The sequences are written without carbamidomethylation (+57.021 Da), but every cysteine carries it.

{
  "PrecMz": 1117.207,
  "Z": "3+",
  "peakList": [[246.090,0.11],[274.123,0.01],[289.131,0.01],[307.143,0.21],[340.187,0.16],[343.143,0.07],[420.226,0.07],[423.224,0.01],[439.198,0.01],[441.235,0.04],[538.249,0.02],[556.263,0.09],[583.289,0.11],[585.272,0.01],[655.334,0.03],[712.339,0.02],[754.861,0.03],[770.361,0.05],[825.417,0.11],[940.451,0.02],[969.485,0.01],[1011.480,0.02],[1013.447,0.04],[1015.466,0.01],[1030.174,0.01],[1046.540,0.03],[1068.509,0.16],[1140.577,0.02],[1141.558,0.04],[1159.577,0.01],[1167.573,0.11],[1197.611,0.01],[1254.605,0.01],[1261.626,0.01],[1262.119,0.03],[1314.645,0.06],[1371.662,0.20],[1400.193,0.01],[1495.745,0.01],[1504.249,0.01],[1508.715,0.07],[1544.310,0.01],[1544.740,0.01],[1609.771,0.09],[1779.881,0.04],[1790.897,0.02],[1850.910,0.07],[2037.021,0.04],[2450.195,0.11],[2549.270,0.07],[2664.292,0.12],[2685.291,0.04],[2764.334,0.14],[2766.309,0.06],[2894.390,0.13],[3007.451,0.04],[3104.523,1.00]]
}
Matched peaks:
mz,ion
3104.52,y28
307.14,y2
1371.66,y12
1068.51,y9
340.19,internal PLE
2894.39,y26
2664.29,y24
246.09,b2
1167.57,y10
583.29,y4
2450.20,y22
825.42,y6
556.26,internal PLETD
1609.77,y14
420.23,y3
1850.91,y17
343.14,b3
2549.27,y23
1508.72,y13
1314.65,y11
1779.88,y16
3007.45,y27
1141.56,b21²⁺
441.24,internal PLET
754.86,y13²⁺
655.33,internal PLETDV
1046.54,y19²⁺
1011.48,y8
940.45,y7
712.34,y5
1254.61,b24-NH3²⁺
1495.75,y27-NH3²⁺
1504.25,y27²⁺
1159.58,y21-NH3²⁺
289.13,y2-H2O
585.27,b5
439.20,b4-NH3
274.12,internal LC
Possible identities:
- NMPLETDVDQDKIAGITHGFVGADLEYLCK: 99%
PTMs: only the fixed ones
Formula: C146H229N37O49S2
Calculated mass: 3348.6006 Da
Intensity explained: 86%
Cleavages seen: 23 of 29
Source protein: AAA family ATPase, CDC48 subfamily protein (cdc48-6, A0A060HU21)
Residues: 360-389
Order not fixed by the main ion series: N1-M2, D9-D11, K12-I13, G15-I16, C29-K30

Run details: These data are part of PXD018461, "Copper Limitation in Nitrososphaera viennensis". Derived from Nitrososphaera viennensis EN76. Experimental condition: strain: EN76; material: cells; treatment: copper limitation (TETA chelator); time: 13 days; extract: TRIzol protein extract. The proteins had been digested by trypsin. Note that the instrument was Q Exactive Plus. Charge deconvolution was applied to those fragments whose charge was readable.